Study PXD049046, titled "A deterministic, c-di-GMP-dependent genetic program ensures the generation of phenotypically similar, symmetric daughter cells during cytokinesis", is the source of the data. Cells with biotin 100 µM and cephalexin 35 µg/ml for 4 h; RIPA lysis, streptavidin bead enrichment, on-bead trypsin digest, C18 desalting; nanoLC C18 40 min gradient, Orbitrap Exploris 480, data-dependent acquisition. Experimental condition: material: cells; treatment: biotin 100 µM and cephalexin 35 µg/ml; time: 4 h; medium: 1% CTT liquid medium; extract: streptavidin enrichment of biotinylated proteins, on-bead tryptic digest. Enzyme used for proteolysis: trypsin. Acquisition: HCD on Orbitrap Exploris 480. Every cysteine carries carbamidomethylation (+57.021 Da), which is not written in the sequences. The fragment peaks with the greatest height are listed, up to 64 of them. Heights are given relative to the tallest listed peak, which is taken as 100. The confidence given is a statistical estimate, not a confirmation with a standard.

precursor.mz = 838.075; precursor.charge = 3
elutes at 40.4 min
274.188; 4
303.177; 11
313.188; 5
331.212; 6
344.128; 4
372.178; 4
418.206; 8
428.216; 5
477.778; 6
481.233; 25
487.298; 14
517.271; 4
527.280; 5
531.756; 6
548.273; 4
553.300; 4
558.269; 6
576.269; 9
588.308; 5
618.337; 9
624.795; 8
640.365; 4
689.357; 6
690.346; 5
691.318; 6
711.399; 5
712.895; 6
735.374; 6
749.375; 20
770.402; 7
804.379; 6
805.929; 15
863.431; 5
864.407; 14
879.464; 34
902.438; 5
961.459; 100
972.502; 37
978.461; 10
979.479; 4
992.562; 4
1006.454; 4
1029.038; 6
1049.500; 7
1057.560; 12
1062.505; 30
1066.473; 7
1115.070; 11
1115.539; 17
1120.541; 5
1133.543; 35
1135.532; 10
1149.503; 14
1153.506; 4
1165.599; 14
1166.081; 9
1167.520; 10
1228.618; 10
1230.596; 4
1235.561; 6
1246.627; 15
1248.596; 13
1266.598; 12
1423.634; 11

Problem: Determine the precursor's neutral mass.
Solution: 2511.203 Da, found by subtracting 1.00728 from the m/z and multiplying the difference by 3.

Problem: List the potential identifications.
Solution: IEEGFLDFDTVIATPDMMGVVGR
Confidence in the match: 99%

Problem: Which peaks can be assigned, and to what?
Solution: 331.212 (y3); 487.298 (y5); 618.337 (y6); 749.375 (y7); 864.407 (y8); 961.459 (y9); 481.233 (y9(2+)); 1062.505 (y10); 531.756 (y10(2+)); 1133.543 (y11); 1246.627 (y12); 1135.532 (y21(2+)); 372.178 (b3); 576.269 (b5); 689.357 (b6); 804.379 (b7); 1066.473 (b9); 1167.520 (b10); 1266.598 (b11); 1115.539 (y11-H2O); 558.269 (y11-H2O(2+)); 1228.618 (y12-H2O); 1149.503 (b10-H2O); 548.273 (a5); 344.128 (internal PDM)
Probable second peptide in the scan: NVVDVLAPALVGMDAADQFAVDQR [z=3] - 303.177 (y2); 313.188 (b3); 418.206 (y3); 428.216 (b4); 517.271 (y4); 527.280 (b5); 588.308 (y5); 640.365 (b6); 711.399 (b7); 735.374 (y6); 863.431 (y7); 978.461 (y8); 1049.500 (y9); 1120.541 (y10); 1235.561 (y11); 1423.634 (y13)